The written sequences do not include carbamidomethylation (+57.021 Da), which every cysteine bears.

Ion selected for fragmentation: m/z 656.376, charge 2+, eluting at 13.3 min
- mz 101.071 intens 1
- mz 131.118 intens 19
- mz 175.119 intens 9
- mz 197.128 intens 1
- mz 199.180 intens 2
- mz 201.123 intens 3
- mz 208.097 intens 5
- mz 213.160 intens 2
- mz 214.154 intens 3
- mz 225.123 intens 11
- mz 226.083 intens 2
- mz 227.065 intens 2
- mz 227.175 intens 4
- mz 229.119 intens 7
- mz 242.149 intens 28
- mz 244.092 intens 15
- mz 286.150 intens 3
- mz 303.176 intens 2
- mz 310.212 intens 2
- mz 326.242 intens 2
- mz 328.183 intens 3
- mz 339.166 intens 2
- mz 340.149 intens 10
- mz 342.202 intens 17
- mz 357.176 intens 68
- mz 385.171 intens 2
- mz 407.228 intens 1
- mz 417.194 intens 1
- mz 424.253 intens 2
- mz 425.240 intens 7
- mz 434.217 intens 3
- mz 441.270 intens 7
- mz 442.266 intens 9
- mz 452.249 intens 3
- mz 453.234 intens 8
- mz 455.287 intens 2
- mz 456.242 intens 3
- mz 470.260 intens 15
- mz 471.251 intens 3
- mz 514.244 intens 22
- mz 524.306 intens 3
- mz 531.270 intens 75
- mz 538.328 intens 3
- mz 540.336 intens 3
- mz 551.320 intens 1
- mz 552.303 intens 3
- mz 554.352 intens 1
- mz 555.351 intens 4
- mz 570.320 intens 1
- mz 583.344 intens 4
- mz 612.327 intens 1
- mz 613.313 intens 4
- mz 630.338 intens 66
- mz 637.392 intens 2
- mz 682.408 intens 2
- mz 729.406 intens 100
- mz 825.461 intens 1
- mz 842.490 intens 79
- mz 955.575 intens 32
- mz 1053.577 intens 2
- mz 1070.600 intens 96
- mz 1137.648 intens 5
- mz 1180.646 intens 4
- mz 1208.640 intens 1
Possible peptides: {"LQDLLVVPMQR": 0.99}
Modified residues: none | Chemical formula: C58H102N16O16S | Bond coverage: 9 of 10 | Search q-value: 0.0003
Annotated peaks: 729.406 (y6), 1070.600 (y9), 842.490 (y7), 531.270 (y4), 357.176 (b3), 630.338 (y5), 955.575 (y8), 242.149 (b2), 514.244 (y4-NH3), 342.202 (int. DLL), 470.260 (b4), 244.092 (int. QD), 225.123 (b2-NH3), 340.149 (b3-NH3), 442.266 (a4), 175.119 (y1), 453.234 (b4-NH3), 441.270 (int. DLLV), 229.119 (int. DL), 555.351 (a5), 613.313 (y5-NH3), 1180.646 (y10-H2O), 583.344 (b5), 227.175 (int. LL), 286.150 (y2-NH3), 201.123 (int. DL-CO), 452.249 (b4-H2O), 434.217 (y3), 214.154 (a2), 213.160 (int. LV), 682.408 (b6), 326.242 (int. LLV), 339.166 (b3-H2O), 199.180 (int. LL-CO), 303.176 (y2), 1053.577 (y9-NH3), 197.128 (int. VP), 417.194 (y3-NH3), 101.071 (immonium Q), 825.461 (y7-NH3)

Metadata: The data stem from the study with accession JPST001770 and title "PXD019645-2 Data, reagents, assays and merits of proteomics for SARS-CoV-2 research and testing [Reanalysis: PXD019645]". Proteins were cut into peptides with trypsin. The measurements were made on Orbitrap Fusion Lumos.